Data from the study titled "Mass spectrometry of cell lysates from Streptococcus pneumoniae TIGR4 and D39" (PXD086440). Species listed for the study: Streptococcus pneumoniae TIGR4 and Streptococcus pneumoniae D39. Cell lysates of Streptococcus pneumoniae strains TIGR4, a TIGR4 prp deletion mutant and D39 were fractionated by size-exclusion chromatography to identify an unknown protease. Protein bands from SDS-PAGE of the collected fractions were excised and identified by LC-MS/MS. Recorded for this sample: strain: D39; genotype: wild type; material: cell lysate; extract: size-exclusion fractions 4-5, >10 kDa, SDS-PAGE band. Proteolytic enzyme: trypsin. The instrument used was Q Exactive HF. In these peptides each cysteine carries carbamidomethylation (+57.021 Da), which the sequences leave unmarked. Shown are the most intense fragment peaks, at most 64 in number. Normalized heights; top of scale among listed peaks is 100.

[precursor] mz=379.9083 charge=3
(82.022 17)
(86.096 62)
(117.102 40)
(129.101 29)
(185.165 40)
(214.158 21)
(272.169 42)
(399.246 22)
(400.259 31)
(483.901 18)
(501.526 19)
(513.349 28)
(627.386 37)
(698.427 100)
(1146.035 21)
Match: VQIVANLKPR
Certainty: very strong
Calculated mass: 1136.7030 Da
Matched intensity: 61%
Protein match: Methionine--tRNA ligase (metG, P67580)
Protein positions: 619-628
Taxon: Streptococcus pneumoniae
Order not shown by the fragments: V1-I3, P9-R10
Identified fragments: 272.169 -> y2+ | 400.259 -> y3+ | 513.349 -> y4+ | 627.386 -> y5+ | 698.427 -> y6+ | 399.246 -> y7++ | 86.096 -> imm. L/I